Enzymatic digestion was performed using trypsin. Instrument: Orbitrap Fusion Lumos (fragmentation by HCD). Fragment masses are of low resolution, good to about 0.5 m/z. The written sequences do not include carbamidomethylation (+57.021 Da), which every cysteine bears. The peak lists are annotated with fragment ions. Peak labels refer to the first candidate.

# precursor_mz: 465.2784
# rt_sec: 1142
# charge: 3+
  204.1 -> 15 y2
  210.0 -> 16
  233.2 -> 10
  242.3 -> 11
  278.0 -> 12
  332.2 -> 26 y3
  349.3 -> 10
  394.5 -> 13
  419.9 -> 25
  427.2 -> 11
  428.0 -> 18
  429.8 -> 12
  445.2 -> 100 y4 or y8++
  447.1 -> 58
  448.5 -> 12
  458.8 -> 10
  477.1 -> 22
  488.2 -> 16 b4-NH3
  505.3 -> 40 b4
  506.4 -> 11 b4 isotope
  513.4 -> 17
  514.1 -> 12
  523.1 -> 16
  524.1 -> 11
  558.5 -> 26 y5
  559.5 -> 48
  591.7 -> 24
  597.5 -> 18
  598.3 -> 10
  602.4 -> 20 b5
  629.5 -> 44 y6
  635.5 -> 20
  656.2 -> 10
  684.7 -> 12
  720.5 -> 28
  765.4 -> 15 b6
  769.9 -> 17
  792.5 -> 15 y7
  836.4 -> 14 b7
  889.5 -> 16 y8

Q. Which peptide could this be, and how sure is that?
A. KYNVPYAIIKGK
Posterior probability: 0.99
Other contenders: none